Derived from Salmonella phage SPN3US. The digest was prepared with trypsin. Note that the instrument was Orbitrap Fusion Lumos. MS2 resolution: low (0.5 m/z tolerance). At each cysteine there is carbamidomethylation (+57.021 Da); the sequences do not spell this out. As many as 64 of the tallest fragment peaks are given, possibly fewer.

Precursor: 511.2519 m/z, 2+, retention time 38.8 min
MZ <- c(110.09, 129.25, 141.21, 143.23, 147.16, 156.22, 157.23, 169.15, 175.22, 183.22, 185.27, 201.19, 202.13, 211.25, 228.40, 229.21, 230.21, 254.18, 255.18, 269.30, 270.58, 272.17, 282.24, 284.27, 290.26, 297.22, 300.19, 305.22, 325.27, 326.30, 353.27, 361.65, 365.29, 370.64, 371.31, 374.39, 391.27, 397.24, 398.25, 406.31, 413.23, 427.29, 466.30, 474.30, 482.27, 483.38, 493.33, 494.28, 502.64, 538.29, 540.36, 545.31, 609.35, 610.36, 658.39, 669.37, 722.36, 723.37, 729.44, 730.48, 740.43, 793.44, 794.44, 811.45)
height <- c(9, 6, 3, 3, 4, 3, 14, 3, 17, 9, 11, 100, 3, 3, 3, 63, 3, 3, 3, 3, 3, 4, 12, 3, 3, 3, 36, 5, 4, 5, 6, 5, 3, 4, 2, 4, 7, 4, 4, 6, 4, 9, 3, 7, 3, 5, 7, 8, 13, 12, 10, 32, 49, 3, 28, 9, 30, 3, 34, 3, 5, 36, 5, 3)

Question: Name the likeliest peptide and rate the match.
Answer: DLALAM(+15.99)SER - 99%

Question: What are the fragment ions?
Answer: y1-H2O+ 157.23, y1+ 175.22, a2+ 201.19, b2-H2O+ 211.25, b2+ 229.21, a3+ 272.17, b3-H2O+ 282.24, b3+ 300.19, y5++ 305.22, y3+ 391.27, b4+ 413.23, b5-H2O+ 466.30, prec-H2O++ 502.64, y4+ 538.29, y5+ 609.35, y5+ 13C 610.36, y6+ 722.36, y6+ 13C 723.37, y7+ 793.44, y7+ 13C 794.44

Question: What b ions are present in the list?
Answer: b2, b3 and b4.

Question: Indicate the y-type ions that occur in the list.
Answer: y1, y3, y4, y5, y6 and y7.

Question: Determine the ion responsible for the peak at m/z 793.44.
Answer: What appears at m/z 793.44 is y7+, namely the last 7 residues (ALAMSER), charge 1+.